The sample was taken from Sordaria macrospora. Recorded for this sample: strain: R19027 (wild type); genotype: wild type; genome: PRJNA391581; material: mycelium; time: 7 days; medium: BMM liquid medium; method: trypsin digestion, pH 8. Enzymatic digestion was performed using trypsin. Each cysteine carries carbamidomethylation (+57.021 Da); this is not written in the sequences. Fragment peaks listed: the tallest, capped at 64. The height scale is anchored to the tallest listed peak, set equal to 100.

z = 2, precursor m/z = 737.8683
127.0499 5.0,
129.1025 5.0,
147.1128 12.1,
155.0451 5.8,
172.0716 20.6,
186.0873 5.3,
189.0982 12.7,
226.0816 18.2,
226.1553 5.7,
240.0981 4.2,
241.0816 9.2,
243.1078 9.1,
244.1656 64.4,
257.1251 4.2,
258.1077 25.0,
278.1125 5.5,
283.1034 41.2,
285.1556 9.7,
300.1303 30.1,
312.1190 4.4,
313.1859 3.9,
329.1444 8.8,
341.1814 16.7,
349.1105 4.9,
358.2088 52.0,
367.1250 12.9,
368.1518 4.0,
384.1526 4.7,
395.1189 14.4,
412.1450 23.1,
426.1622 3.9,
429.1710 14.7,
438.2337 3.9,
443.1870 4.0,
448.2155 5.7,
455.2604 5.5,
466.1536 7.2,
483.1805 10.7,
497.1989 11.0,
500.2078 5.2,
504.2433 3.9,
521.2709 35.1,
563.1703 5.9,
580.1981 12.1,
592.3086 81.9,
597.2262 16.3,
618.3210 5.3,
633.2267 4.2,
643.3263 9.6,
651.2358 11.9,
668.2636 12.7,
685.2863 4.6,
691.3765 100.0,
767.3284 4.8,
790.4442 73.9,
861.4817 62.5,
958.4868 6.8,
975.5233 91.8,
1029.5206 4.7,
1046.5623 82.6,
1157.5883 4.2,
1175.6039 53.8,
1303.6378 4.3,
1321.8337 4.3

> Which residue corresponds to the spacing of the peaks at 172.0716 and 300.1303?
The distance between the peaks is 128.0587, which fits the residue mass of glutamine (Q), 128.0586.

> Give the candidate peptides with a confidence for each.
GNQEANAVVAYNPK
Est. probability: 99%
Alternative assignments: none

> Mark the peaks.
129.1025 is y1-H2O, 147.1128 is y1, 155.0451 is b2-NH3, 172.0716 is b2, 186.0873 is internal-AN, 226.1553 is y2-H2O, 240.0981 is internal-QE-H2O, 243.1078 is internal-NQ, 244.1656 is y2, 257.1251 is internal-ANA, 258.1077 is internal-QE, 278.1125 is internal-YN, 283.1034 is b3-NH3, 285.1556 is internal-NAV, 300.1303 is b3, 329.1444 is internal-QEA, 341.1814 is y3-NH3, 358.2088 is y3, 412.1450 is b4-NH3, 429.1710 is b4, 443.1870 is internal-NQEA, 448.2155 is internal-VAYN, 483.1805 is b5-NH3, 500.2078 is b5, 504.2433 is y4-NH3, 521.2709 is y4, 592.3086 is y5, 597.2262 is b6-NH3, 643.3263 is y12-H2O^2, 668.2636 is b7-NH3, 685.2863 is b7, 691.3765 is y6, 767.3284 is b8-NH3, 790.4442 is y7, 861.4817 is y8, 975.5233 is y9, 1046.5623 is y10, 1157.5883 is y11-H2O, 1175.6039 is y11

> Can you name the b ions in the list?
b2, b3, b4, b5 and b7.

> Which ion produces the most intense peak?
The peak at m/z 691.3765 is the ion y6, which here means the last 6 residues (VAYNPK), charge 1+.

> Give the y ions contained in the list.
y1, y2, y3, y4, y5, y6, y7, y8, y9, y10 and y11.

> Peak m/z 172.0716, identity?
At m/z 172.0716 the ion is b2, which denotes the first 2 residues (GN), charge 1+.